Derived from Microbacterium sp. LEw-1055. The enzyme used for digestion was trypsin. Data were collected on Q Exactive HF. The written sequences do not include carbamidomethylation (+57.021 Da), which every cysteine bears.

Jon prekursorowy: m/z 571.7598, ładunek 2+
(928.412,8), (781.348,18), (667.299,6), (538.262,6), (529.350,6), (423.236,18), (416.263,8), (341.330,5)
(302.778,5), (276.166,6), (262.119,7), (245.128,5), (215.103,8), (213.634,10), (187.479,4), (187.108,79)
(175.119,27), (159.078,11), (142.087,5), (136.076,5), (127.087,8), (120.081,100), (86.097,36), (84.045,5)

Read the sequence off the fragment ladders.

At charge 2+, a precursor m/z of 571.7598 gives a neutral mass of 1141.505 Da.

The y series goes from the C-terminus, and its starting value is water plus a proton (19.018):
y1 175.119: +156.101 = R
y2 276.166: +101.047 = T
y3 423.236: +147.070 = F
y4 538.262: +115.026 = D
y5 667.299: +129.037 = E
y6 781.348: +114.049 = N
y7 928.412: +147.064 = F
Subtract the last y ion from the whole peptide (MH+): 214.10 = a mass that would fit D + V

These singly charged ions give only part of the sequence: <gap 214.10>FNEDFTR.

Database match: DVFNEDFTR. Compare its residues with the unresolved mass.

214.10 Da is DV, whose residues add up to 214.095.
Whole peptide: calculated 1141.504 Da, measured 1141.505.

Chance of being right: 99%
Annotated peaks: 84.045 (imm E-H2O) | 120.081 (imm F) | 175.119 (y1) | 187.108 (a2) | 215.103 (b2) | 262.119 (internal FN) | 276.166 (y2) | 423.236 (y3) | 538.262 (y4) | 667.299 (y5) | 781.348 (y6) | 928.412 (y7)